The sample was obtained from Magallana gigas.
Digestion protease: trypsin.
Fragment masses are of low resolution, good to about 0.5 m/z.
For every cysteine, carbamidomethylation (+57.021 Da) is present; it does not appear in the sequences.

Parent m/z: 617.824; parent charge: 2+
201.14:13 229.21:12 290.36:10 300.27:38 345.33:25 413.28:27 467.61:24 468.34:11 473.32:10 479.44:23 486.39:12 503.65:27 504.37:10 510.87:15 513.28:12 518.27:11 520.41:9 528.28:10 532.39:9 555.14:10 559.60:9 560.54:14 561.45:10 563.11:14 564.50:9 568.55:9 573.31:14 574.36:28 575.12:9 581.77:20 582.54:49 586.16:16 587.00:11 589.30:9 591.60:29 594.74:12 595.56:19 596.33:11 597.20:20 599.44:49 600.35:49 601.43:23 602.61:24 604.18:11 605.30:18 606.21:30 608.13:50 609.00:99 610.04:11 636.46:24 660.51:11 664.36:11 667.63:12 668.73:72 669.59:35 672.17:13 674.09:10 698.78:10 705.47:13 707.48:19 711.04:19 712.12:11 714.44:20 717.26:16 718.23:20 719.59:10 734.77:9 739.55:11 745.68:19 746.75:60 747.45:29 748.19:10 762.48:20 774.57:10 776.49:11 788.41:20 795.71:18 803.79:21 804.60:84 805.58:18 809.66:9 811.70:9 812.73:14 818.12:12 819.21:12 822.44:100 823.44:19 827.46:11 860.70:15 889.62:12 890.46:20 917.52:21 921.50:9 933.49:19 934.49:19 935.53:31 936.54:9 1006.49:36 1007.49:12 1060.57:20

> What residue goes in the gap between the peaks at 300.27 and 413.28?
Delta = 113.01; match: leucine or isoleucine (L/I) (residue mass 113.08).

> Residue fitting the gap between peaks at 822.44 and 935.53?
The gap equals 113.09 and corresponds to leucine or isoleucine (L/I), which has a residue mass of 113.08.

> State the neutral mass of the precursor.
Computed: 1233.633 Da. Method: (m/z − 1.00728) × 2.

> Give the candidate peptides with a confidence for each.
DIAIDAYQGIR
Certainty: 0.99

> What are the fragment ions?
ion	m/z
a(2)	201.14
b(2)	229.21
b(3)	300.27
y(3)	345.33
b(4)	413.28
y(4)	473.32
b(5)	528.28
y(10)++	560.54
b(6)	599.44
parent-H2O++	609.00
y(5)	636.46
y(6)	707.48
b(7)	762.48
y(7)	822.44
y(7) isotope	823.44
b(8)	890.46
y(8)-H2O	917.52
y(8)	935.53
y(8) isotope	936.54
y(9)	1006.49
y(9) isotope	1007.49
b(10)	1060.57

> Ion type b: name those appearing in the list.
b2, b3, b4, b5, b6, b7, b8 and b10.